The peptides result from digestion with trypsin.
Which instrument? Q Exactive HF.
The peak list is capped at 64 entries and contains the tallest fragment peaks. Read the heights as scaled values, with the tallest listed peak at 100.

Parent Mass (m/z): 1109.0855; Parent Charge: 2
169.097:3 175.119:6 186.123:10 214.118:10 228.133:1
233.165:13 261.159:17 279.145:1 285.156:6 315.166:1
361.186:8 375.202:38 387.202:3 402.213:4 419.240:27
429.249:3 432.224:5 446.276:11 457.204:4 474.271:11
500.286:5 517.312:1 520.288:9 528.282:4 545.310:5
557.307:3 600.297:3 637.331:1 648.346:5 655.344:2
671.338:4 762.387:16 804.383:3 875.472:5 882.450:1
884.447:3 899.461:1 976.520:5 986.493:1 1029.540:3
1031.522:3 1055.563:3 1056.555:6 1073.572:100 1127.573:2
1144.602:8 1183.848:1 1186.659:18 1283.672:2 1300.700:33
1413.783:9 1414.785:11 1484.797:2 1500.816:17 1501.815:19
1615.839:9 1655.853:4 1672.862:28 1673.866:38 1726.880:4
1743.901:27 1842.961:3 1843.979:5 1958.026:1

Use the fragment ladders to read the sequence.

Since the precursor at m/z 1109.0855 has charge 2+, its neutral mass is 2216.156 Da.

y series, C-terminal end first, starting from the mass of water plus a proton (19.018):
y1 175.119: +156.101 = R
y3 419.240: +244.121 = perhaps F + P, or L/I + M (order unknown)
y4 520.288: +101.048 = T
y5 648.346: +128.058 = Q
y6 762.387: +114.041 = N
y7 875.472: +113.085 = L/I
y8 976.520: +101.048 = T
y9 1073.572: +97.052 = P
y10 1186.659: +113.087 = L/I
y11 1300.700: +114.041 = N
y12 1413.783: +113.083 = L/I
y13 1500.816: +87.033 = S
y14 1615.839: +115.023 = D
y15 1672.862: +57.023 = G
y16 1743.901: +71.039 = A
y17 1842.961: +99.060 = V
From the last y ion up to MH+: 374.20 = an unassigned stretch

The b ladder begins at 1.007 (a proton) and is read from the N-terminus:
b2 261.159: +260.152 = perhaps F + L/I (order unknown)
b3 375.202: +114.043 = N
b4 474.271: +99.069 = V
b5 545.310: +71.039 = A
b? 804.383: +259.073 = an unassigned stretch
b? 1031.522: +227.139 = perhaps A + R, or L/I + N, or Q + V (order unknown)
b? 1144.602: +113.080 = L/I

The steps fix [260.152 Da]NVAGDSLNLPTLNQT[244.121 Da]R, where a mass stands for residues that they leave open. L stands for leucine or isoleucine, which have the same mass.

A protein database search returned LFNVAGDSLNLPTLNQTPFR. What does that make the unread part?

260.152 = LF (calculated 260.152)
244.121 = PF (calculated 244.121)
Its calculated mass is 2216.159 Da, and the precursor gives 2216.156.

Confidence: 99%
Annotated peaks: y1 at 175.119; internal NV-CO at 186.123; internal NV at 214.118; internal LN at 228.133; a2 at 233.165; b2 at 261.159; internal NVA at 285.156; internal SLN at 315.166; internal FNV at 361.186; b3 at 375.202; y3-NH3 at 402.213; y3 at 419.240; internal FNVA at 432.224; a4 at 446.276; b4 at 474.271; a5 at 517.312; y4 at 520.288; b5-NH3 at 528.282; b5 at 545.310; y5 at 648.346; internal PTLNQT at 655.344; y6 at 762.387; b8 at 804.383; y7 at 875.472; b9-H2O at 899.461; y8 at 976.520; b10 at 1031.522; y9-H2O at 1055.563; y9-NH3 at 1056.555; y9 at 1073.572; b11-NH3 at 1127.573; b11 at 1144.602; y10 at 1186.659; y11-NH3 at 1283.672; y11 at 1300.700; y12 at 1413.783; y12 M+1 at 1414.785; y13 at 1500.816; y13 M+1 at 1501.815; y14 at 1615.839; y15 at 1672.862; y15 M+1 at 1673.866; y16-NH3 at 1726.880; y16 at 1743.901; y17 at 1842.961; y17 M+1 at 1843.979